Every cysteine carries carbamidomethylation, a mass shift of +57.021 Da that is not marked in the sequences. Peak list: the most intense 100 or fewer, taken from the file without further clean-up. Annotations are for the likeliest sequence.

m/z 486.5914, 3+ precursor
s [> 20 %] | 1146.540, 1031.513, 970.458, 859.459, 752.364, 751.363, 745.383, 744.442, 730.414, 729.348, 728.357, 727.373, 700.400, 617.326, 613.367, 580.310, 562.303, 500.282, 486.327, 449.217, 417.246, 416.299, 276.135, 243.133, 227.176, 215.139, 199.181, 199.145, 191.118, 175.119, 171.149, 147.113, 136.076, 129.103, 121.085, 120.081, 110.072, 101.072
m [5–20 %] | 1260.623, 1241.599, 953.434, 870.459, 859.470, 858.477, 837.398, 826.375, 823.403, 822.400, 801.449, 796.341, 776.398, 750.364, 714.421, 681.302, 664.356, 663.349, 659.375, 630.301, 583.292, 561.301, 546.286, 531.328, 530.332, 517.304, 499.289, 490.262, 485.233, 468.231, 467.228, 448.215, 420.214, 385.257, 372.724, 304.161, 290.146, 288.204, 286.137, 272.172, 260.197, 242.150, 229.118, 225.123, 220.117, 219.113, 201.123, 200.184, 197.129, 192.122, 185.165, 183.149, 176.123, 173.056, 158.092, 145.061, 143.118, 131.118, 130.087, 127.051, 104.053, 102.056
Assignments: 129.10 (y1-H2O), 130.09 (y1-NH3), 147.11 (y1), 171.15 (a2), 199.15 (b2), 372.72 (y7²⁺), 416.30 (y3), 531.33 (y4), 613.37 (y5-NH3), 744.44 (y7), 859.46 (y8), 1031.51 (y10), 1146.54 (y11)
Match: VVIDGDDGGVDLRK, probability 99%
Modified residues: none; Formula: C61H104N18O23; Calculated mass: 1456.7522 Da; Precursor error: +0.1 ppm; Intensity explained: 20%; Cleavages seen: 8 of 13; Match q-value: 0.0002; Protein match: AMP deaminase (Tb09.211.1320, Q38E23); Location: 54-67; Taxon: Trypanosoma brucei; Order not fixed by the main ion series: G5-D6, G8-V10, L12-R13

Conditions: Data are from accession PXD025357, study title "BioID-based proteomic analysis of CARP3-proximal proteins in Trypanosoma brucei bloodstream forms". Sample organism: Trypanosoma brucei. Experimental condition: material: cells; time: bloodstream form. Enzyme used for proteolysis: trypsin. Measured on Q Exactive. Where isotope peaks gave a fragment's charge, it was converted to its singly charged m/z.